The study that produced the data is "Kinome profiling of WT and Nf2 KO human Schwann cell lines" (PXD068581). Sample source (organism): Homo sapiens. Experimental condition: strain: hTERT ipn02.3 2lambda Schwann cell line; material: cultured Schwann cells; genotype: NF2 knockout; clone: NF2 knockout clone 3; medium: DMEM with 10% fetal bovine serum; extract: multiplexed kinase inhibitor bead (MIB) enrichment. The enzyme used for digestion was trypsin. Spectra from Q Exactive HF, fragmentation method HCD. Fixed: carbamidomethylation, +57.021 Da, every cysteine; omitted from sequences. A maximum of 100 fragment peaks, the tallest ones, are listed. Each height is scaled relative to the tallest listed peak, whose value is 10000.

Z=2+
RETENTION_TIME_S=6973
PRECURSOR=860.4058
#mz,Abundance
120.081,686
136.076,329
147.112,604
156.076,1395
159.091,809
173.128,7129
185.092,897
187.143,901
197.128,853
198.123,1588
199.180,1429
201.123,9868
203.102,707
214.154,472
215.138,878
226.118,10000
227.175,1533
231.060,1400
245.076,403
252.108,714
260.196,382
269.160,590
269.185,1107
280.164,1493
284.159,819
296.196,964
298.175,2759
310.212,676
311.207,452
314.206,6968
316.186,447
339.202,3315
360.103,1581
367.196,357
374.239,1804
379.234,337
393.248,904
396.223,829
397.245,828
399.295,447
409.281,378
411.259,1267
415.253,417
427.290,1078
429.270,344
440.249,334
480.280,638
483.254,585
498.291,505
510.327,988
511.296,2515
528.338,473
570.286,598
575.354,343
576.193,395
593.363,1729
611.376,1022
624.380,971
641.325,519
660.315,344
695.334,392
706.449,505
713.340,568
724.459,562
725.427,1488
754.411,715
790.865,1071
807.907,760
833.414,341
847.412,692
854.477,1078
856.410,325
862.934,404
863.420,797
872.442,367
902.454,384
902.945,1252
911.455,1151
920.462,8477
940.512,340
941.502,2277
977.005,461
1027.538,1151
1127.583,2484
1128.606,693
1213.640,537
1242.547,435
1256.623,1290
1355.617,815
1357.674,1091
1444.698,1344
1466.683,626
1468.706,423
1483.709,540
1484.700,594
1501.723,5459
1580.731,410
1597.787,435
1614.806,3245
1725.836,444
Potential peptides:
1. DDEFSVSSVLASDVIH - 90%
Mods: none
Monoisotopic mass: 1718.7999 Da
Error: -1.7 ppm
Intensity explained: 8%
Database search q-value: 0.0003
Source protein: Serine/threonine-protein kinase MRCK beta (CDC42BPB, Q9Y5S2)
Peptide ends: one end was not made by the enzyme
Interpreted peaks: 360.10: b3, 231.06: b2, 156.08: y1, 1027.54: y10, 754.41: y7, 120.08: imm(F), 570.29: y5, 269.16: y2, 483.25: y4, 1213.64: y12, 641.33: y6, 576.19: b5-H2O, 940.51: y9